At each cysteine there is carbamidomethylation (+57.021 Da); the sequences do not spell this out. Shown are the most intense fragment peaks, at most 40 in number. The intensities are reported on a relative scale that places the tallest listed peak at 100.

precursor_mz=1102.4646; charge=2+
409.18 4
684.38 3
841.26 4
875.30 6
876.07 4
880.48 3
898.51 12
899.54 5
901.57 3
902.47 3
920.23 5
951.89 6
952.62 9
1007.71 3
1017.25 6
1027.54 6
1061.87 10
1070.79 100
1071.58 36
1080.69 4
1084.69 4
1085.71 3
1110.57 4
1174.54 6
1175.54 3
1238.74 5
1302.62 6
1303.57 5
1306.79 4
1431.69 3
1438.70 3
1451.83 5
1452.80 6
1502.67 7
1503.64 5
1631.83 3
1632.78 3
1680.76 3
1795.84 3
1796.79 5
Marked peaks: y3 +MMK 409.18, y8 898.51, y9 +E 1027.54, y10 +M[Oxidation] 1174.54, y11 +K 1302.62, y12 +E 1431.69, y13 +A 1502.67, y14 +E 1631.83, y16++ +GL 901.57, b12 1306.79, b16 1680.76, b17 +D 1795.84, y8-H2O 880.48, b7-H2O 684.38, y8 isotope 899.54, y10 isotope 1175.54, y11 isotope 1303.57, y13 isotope 1503.64, y14 isotope 1632.78, b17 isotope 1796.79
Sequences that fit:
- TAETGLEAEKM[Oxidation]EGGMEDMMK 0.99
Calculated monoisotopic mass: 2202.9153 Da | Matched intensity: 29% | Observed mass: 2202.915 Da

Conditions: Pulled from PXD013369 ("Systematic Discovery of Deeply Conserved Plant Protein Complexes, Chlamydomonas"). Source organism: Chlamydomonas reinhardtii. The sample: run type: fraction series; strain: UTEX 2337 (cell wall-less); material: whole cells; extract: nuclear extract (CelLytic PN kit); method: size exclusion fractionation (BioSep-SEC-s4000), Orbitrap Fusion; fraction: 27. Digest: trypsin. Fragments were measured at unit resolution, so match them within 0.5 m/z.